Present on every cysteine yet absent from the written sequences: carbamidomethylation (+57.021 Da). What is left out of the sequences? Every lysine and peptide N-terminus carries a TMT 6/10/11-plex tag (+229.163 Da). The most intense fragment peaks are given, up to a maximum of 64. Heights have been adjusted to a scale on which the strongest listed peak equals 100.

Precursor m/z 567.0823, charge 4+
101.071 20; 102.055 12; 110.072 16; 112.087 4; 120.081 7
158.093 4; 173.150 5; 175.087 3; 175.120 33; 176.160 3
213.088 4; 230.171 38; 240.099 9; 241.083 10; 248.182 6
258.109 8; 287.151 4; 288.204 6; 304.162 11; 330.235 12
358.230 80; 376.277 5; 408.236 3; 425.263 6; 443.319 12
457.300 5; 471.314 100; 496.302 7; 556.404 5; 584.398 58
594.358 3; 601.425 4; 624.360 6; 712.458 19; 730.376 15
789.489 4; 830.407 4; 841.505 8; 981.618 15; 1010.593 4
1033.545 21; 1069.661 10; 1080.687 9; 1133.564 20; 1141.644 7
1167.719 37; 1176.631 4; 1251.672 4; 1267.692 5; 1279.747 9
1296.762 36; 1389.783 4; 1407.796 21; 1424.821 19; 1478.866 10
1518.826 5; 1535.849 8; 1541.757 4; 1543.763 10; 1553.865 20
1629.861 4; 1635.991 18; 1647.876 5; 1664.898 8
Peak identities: 175.120 = y1 +R; 288.204 = y2 +L; 425.263 = y3 +H; 496.302 = y4 +A; 624.360 = y5 +Q; 981.618 = y6 +K; 1080.687 = y7 +V; 1167.719 = y8 +S; 1296.762 = y9 +E; 1424.821 = y10 +Q; 1553.865 = y11 +E; 358.230 = b1 +Q; 471.314 = b2 +L; 584.398 = b3 +L; 712.458 = b4 +Q; 841.505 = b5 +E; 158.093 = y1-NH3; 408.236 = y3-NH3; 1279.747 = y9-NH3; 1407.796 = y10-NH3; 1535.849 = y11-H2O; 1664.898 = y12-NH3; 330.235 = a1; 443.319 = a2; 556.404 = a3; 240.099 = int(QE-H2O); 258.109 = int(QE); 101.071 = imm. Q; 102.055 = imm. E; 110.072 = imm. H; 112.087 = imm. R-NH3; 230.171 = tag ion
Proposed peptides:
* QLLQEQESVKQAHLR, probability 99%
Modifications: only the fixed ones | Chemical formula: C93[13C]8H171N27[15N]2O29 | Precursor mass error: -0.2 ppm | Cleavages seen: 14 of 14 | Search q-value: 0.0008 | From protein: Desmoplakin (DSP, P15924) | Order not fixed by the main ion series: none

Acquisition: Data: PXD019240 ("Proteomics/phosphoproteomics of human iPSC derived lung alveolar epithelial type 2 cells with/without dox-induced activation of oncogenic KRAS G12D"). Sample from Homo sapiens. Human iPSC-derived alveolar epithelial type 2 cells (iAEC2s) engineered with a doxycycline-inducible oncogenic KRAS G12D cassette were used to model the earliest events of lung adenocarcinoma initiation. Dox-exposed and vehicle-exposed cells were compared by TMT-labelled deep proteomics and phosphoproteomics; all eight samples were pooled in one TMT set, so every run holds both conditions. Sample conditions: strain: iPSC line with NKX2-1 GFP and SFTPC tdTomato reporters; material: iPSC-derived alveolar epithelial type 2 cells; genotype: doxycycline-inducible KRAS G12D in AAVS1; extract: whole proteome; tmt mix: doxycycline vs vehicle. Digestion: trypsin. MS/MS acquired on Q Exactive HF-X. Where isotope peaks gave a fragment's charge, it was converted to its singly charged m/z.